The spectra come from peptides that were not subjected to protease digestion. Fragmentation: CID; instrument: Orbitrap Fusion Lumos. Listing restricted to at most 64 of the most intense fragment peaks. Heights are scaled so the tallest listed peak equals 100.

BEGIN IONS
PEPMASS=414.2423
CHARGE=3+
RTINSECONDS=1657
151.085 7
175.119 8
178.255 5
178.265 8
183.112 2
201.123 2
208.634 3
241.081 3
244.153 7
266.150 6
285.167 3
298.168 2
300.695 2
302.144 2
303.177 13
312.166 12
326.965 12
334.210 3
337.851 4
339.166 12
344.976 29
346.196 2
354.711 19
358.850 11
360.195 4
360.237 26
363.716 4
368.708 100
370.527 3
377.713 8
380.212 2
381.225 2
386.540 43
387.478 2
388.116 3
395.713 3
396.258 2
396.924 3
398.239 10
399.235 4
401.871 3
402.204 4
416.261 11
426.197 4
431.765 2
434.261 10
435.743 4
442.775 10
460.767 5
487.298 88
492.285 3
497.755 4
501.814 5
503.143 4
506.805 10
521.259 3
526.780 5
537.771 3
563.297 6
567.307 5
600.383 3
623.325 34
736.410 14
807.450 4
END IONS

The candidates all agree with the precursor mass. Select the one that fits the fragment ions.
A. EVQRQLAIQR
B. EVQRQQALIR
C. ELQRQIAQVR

EVQRQLAIQR, option A. Totals of matched b and y ions: 11 for A, 5 for B and 1 for C.

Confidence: 99%
Ions assigned: y1 at 175.119 | y2 at 303.177 | y3 at 416.261 | y3^2+ at 208.634 | y4 at 487.298 | y4^2+ at 244.153 | y5 at 600.383 | y5^2+ at 300.695 | y7^2+ at 442.775 | y8^2+ at 506.805 | b6^2+ at 377.713 | y2-H2O at 285.167 | y3-NH3 at 399.235 | y7-NH3^2+ at 434.261 | b3-H2O at 339.166 | b5-H2O at 623.325 | b5-H2O^2+ at 312.166 | b6-H2O at 736.410 | b6-H2O^2+ at 368.708 | b7-H2O at 807.450 | b8-H2O^2+ at 460.767 | a2 at 201.123